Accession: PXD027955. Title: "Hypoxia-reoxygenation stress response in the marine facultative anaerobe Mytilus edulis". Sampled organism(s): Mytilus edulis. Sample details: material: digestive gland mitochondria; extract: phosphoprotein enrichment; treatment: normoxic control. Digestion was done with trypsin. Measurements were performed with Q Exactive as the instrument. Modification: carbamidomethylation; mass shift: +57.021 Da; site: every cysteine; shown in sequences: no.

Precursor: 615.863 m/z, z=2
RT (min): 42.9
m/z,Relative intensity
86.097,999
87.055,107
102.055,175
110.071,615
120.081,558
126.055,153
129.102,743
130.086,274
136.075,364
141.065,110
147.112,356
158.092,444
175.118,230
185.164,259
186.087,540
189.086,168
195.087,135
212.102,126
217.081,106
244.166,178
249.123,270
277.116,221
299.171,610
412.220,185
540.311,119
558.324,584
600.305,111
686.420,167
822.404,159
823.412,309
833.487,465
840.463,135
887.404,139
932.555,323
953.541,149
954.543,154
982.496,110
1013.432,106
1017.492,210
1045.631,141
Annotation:
147.112: y(1)
558.324: y(5)
686.420: y(6)
833.487: y(7)
932.555: y(8)
1045.631: y(9)
186.087: b(2)
299.171: b(3)
129.102: y(1)-H2O
130.086: y(1)-NH3
540.311: y(5)-H2O
87.055: a(1)
158.092: a(2)
412.220: internal-PTNV
86.097: Imm-L/I
120.081: Imm-F
Potential peptides:
  NALVFKPTNVK (0.99)
Formula: C57H95N15O15
Calculated monoisotopic mass: 1229.7132 Da
Matched intensity: 59%
Cleavages seen: 6 of 10
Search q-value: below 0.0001